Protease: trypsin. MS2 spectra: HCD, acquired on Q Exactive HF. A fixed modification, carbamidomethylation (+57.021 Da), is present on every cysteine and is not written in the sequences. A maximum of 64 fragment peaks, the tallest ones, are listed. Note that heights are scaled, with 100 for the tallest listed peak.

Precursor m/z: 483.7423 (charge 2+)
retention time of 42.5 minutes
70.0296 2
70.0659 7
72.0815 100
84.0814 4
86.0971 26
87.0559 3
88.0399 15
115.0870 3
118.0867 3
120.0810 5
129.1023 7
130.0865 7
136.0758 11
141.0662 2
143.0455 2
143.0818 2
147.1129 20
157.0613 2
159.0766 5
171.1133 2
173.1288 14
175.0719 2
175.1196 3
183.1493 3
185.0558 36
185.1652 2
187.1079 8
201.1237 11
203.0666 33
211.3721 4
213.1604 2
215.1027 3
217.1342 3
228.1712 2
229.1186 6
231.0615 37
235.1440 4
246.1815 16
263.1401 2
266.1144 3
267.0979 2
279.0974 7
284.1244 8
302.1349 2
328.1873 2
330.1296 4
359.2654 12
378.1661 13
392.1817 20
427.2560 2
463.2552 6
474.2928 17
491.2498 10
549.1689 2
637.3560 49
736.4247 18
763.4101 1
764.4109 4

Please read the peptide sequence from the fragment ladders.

With a charge of 2+, the precursor at m/z 483.7423 amounts to 965.470 Da as a neutral molecule.

y series, read from the C-terminus, starting from water plus a proton (19.018):
y1 147.1129: +128.0951 = K
y2 246.1815: +99.0686 = V
y3 359.2654: +113.0839 = L/I
y4 474.2928: +115.0274 = D
y5 637.3560: +163.0632 = Y
y6 736.4247: +99.0687 = V
What is left from the last y ion to MH+: 230.05 = possibly D + D

Reading from the N-terminal end, the b series starts at a proton (1.007):
b2 231.0615: +230.0542 = possibly D + D
b3 330.1296: +99.0681 = V

These singly charged ions give only part of the sequence: <gap 230.0542>VYDLVK. Mass does not tell L from I, so L stands for either.

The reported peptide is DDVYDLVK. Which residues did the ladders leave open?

230.0542 = DD (calculated 230.054)
Its calculated mass is 965.471 Da, and the precursor gives 965.470.

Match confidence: 99%
Annotated peaks: y1 +K 147.1129, y2 +V 246.1815, y3 +L 359.2654, y4 +D 474.2928, y5 +Y 637.3560, y6 +V 736.4247, b2 +DD 231.0615, b3 +V 330.1296, y1-H2O 129.1023, y1-NH3 130.0865, y2-H2O 228.1712, a1 88.0399, a2 203.0666, a3 302.1349, internal LV-CO 185.1652, internal DV-CO 187.1079, internal DL-CO 201.1237, internal LV 213.1604, internal DV 215.1027, internal DL 229.1186, internal VY-CO 235.1440, internal VY 263.1401, internal YD 279.0974, internal DLV 328.1873, internal DVY 378.1661, internal YDL 392.1817, internal VYDL 491.2498, immonium V 72.0815, immonium K-NH3 84.0814, immonium L/I 86.0971, immonium Y 136.0758